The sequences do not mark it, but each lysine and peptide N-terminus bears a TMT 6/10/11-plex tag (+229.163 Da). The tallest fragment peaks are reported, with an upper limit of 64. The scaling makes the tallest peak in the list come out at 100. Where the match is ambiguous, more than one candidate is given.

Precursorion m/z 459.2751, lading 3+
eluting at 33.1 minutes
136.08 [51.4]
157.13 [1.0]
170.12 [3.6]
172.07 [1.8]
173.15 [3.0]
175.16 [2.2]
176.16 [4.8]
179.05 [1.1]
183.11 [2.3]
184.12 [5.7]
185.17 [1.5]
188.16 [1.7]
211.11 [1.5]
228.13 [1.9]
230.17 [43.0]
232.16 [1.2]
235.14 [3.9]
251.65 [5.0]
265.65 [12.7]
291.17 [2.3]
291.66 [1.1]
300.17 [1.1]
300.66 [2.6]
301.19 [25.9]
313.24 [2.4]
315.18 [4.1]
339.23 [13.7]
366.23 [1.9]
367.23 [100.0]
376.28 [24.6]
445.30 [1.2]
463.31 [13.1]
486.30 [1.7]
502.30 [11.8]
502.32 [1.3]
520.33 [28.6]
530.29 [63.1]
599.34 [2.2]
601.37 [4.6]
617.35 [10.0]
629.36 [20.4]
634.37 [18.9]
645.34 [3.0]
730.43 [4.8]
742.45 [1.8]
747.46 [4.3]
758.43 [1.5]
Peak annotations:
136.08 imm(Y)
172.07 internal NG
184.12 b1²⁺
228.13 internal LN
230.17 tag ion
232.16 y2²⁺
265.65 b2²⁺
315.18 b3²⁺
339.23 a1
367.23 b1
376.28 y1
445.30 y2-H2O
463.31 y2
502.30 a2
502.32 y3-H2O
520.33 y3
530.29 b2
601.37 a3
617.35 y4-NH3
629.36 b3
634.37 y4
730.43 y5-NH3
742.45 b4
747.46 y5
Sequence: HYVLNGSK
Estimated confidence: 0.50
Runners-up: HYVINGSK (0.50)
I/L variants: identical fragment masses.
Precursor neutral mass: 1374.803 Da

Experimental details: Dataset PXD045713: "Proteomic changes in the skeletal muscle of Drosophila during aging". The sample material stems from Drosophila melanogaster. Sample details: run type: fraction series; strain: w1118; material: thorax (skeletal muscle), male; mixed conditions: age 1 week and 8 weeks; fraction: 3. Peptides were produced with trypsin as the protease. Acquired on Orbitrap Fusion with HCD.